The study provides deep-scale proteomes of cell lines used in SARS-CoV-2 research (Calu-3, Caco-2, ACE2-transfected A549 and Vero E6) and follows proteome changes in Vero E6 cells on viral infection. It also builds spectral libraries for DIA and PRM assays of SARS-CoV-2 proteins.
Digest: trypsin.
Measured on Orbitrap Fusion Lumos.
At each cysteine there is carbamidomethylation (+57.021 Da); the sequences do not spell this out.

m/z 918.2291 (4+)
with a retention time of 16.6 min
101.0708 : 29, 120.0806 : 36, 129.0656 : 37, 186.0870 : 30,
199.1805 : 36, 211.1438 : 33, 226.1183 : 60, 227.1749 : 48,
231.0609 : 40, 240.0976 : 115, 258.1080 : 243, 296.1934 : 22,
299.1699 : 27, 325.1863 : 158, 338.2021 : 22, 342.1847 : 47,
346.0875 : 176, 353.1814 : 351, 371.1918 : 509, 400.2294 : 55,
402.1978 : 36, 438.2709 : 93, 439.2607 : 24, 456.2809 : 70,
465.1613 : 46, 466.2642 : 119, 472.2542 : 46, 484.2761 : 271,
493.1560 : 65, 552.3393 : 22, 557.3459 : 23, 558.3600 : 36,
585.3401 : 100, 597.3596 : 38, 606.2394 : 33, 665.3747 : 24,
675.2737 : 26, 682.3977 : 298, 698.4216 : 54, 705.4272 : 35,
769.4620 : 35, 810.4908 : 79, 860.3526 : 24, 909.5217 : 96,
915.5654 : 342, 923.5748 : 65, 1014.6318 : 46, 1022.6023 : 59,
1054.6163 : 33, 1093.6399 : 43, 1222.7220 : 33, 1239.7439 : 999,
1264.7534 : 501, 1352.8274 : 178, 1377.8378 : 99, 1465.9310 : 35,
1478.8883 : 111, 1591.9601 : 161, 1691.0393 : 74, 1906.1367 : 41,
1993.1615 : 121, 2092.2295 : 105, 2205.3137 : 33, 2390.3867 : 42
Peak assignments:
400.2294  y4
585.3401  y6 +GK
682.3977  y7 +P
810.4908  y8 +K
923.5748  y9 +L
1054.6163  y10 +M
1264.7534  y12 +PL
1377.8378  y13 +L
1478.8883  y14 +T
1591.9601  y15 +L
1691.0393  y16 +V
1906.1367  y18 +SQ
1993.1615  y19 +S
2092.2295  y20 +V
2205.3137  y21 +I
2390.3867  y23 +GQ
231.0609  b2 +DD
346.0875  b3 +D
493.1560  b4 +F
606.2394  b5 +L
665.3747  y7-NH3
465.1613  a4
186.0870  int. GGA
226.1183  int. PAG
240.0976  int. GAE-H2O
258.1080  int. GAE
299.1699  int. LGQ
342.1847  int. PLM
402.1978  int. VSSQ
101.0708  imm. Q
120.0806  imm. F
Proposed sequence: DDDFLGGAECSLGQIVSSQVLTLPLMLKPGKPAGR, probability 0.99
Modified residues: only the fixed ones; Chemical formula: C160H265N43O51S2; Calculated mass: 3668.8906 Da; Precursor error: -0.9 ppm; Bond coverage: 20 of 34; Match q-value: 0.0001; Order not fixed by the main ion series: G6-L12, G13-Q14, S18-Q19, P24-L25, G30-K31, P32-R35